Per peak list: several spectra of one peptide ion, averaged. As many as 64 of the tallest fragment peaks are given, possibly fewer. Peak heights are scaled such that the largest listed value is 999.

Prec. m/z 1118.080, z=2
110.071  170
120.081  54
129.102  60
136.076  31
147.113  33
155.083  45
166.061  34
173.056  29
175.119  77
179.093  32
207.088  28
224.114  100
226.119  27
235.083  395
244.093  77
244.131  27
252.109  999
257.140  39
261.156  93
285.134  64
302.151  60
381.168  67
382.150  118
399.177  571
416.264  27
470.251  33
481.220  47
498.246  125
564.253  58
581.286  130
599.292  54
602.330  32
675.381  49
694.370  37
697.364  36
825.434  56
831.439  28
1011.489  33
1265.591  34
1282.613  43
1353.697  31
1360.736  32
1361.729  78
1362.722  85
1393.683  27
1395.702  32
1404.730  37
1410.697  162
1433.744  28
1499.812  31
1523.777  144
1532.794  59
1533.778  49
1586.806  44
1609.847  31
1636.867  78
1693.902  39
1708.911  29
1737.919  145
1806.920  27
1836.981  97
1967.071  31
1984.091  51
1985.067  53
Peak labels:
- y6, 697.364
- y9, 1011.489
- y14, 1523.777
- y15, 1636.867
- y16, 1737.919
- y17, 1836.981
- b2, 252.109
- b3, 399.177
- b4, 498.246
- b5, 599.292
- b2-NH3, 235.083
- b3-H2O, 381.168
- b3-NH3, 382.150
- b4-NH3, 481.220
- b5-H2O, 581.286
- b6-H2O, 694.370
- a2, 224.114
- a4, 470.251
- internal-PG, 155.083
- internal-QP, 226.119
- internal-HF-CO, 257.140
- internal-FI, 261.156
- internal-HF, 285.134
- internal-PGF, 302.151
- imm(H), 110.071
- imm(F), 120.081
Ranked matches: {"NHFVTILGTIQGEQPGFINK with a sodium ion in place of a proton (+21.982 Da); the site is not settled": "99%"}
Protein: Outer membrane protein Slp (slp, P37194)
Protein positions: 109-128
Species: Escherichia coli

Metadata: In terms of species, the sample is from Escherichia coli. Tandem mass spectra were obtained by HCD.